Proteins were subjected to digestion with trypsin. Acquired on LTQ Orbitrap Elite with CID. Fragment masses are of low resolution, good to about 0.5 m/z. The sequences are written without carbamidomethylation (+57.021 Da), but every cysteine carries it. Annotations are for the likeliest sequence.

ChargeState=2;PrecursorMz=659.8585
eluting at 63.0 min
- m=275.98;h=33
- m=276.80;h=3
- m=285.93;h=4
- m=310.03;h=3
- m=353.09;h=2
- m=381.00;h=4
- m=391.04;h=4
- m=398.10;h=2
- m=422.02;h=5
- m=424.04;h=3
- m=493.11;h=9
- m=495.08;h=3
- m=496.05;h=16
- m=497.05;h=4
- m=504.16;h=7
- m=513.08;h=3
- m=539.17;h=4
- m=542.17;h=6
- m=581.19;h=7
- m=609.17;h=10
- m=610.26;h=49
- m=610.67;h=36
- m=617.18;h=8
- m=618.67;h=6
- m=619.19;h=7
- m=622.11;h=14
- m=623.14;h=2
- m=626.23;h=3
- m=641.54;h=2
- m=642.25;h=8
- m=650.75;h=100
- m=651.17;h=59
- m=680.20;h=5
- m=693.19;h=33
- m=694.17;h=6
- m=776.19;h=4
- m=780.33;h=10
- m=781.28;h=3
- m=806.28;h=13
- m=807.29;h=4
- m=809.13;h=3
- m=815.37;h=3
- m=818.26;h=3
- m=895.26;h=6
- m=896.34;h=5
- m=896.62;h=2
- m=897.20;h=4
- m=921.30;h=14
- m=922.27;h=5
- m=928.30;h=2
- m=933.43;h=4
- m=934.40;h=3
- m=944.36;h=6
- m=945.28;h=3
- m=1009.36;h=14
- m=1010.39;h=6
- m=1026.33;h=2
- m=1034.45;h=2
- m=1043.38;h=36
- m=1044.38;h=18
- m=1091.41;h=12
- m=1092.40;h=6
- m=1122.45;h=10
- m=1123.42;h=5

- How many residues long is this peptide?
  Residues: 11.

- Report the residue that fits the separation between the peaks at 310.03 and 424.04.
  Gap: 114.01 | Match: asparagine (N) | Residue mass: 114.04

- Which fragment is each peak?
  - 275.98: y2
- 310.03: b3
- 391.04: y3
- 424.04: b4
- 496.05: y8-H2O++
- 504.16: y4
- 539.17: b5
- 610.26: y10++
- 617.18: y5
- 650.75: parent-H2O++
- 780.33: y6
- 781.28: y6 isotope
- 815.37: b7
- 895.26: y7
- 896.34: y7 isotope
- 928.30: b8
- 1009.36: y8
- 1010.39: y8 isotope
- 1026.33: b9-NH3
- 1043.38: b9
- 1044.38: b9 isotope
- 1122.45: y9
- 1123.42: y9 isotope

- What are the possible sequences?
  VPLNDYIIDTR
Confidence: fairly confident
Alternative assignments: nothing close

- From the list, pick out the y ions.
  y2, y3, y4, y5, y6, y7, y8, y9 and y10.